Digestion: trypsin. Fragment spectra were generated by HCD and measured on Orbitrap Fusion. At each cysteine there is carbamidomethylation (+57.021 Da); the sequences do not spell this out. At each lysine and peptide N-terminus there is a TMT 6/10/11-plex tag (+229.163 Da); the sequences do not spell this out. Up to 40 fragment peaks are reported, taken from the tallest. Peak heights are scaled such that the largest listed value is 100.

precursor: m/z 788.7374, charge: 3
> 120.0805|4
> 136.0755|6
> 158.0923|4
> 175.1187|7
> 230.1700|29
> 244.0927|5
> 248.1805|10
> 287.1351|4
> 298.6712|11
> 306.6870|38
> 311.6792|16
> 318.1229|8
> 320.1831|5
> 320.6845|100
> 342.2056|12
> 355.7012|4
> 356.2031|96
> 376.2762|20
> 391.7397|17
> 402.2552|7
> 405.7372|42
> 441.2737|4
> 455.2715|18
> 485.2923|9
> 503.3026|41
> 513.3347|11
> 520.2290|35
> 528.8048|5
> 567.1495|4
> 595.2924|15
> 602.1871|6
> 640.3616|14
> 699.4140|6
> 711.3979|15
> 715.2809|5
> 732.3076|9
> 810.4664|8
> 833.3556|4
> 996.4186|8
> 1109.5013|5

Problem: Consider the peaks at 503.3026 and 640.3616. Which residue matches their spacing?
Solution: The gap is 137.0590, which matches histidine (H), residue mass 137.0589.

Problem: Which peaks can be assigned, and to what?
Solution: y1 = 175.1187; y4 = 520.2290; y6 = 732.3076; y7 = 833.3556; y8 = 996.4186; y9 = 1109.5013; b2 = 402.2552; b3 = 503.3026; b4 = 640.3616; b4 2+ = 320.6845; b5 = 711.3979; b5 2+ = 356.2031; b6 = 810.4664; b6 2+ = 405.7372; b7 2+ = 455.2715; b8 2+ = 528.8048; y1-NH3 = 158.0923; y2-NH3 = 318.1229; y6-NH3 = 715.2809; b3-H2O = 485.2923; b4-H2O 2+ = 311.6792; immonium F = 120.0805; immonium Y = 136.0755; intact tag = 230.1700

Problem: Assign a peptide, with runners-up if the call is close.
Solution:
#1 TATHAVVFAQLYTPDGQCR - very strong

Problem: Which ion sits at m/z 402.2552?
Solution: Identity of m/z 402.2552: b2 - the first 2 residues (TA), charge 1+.